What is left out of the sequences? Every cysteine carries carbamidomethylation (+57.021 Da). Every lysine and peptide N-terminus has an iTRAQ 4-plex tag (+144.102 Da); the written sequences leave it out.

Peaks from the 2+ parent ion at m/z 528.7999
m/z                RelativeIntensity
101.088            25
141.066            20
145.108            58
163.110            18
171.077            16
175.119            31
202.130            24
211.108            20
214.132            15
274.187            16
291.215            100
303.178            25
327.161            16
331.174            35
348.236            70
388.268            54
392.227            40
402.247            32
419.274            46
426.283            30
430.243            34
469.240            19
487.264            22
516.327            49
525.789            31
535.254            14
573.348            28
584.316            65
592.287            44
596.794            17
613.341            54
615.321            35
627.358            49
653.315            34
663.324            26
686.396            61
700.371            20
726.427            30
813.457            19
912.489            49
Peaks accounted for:
y1 +R: 175.119
y6: 627.358
y7 +V: 726.427
b1 +G: 202.130
b2 +E: 331.174
b3 +V: 430.243
b4 +G: 487.264
b5 +Q: 615.321
a2: 303.178
a3: 402.247
whole tag: 145.108
Ranking:
#1 GEVGQIGPR (near certain, 99%)
Elemental formula: C42[13C]3H77N14[15N]O14
Bond coverage: 6 of 8
Source protein: Collagen alpha-1(XI) chain (COL11A1, P12107)
Residues: 799-807
Observed mass: 1055.585 Da

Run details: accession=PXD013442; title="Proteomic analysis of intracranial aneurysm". Source species: Homo sapiens. The sample: material: brain vessel tissue; groups in itraq mix: control and three intracranial aneurysm subgroups (pooled). Digest: trypsin. Mass spectrometer: LTQ Orbitrap. Fragmentation method: HCD.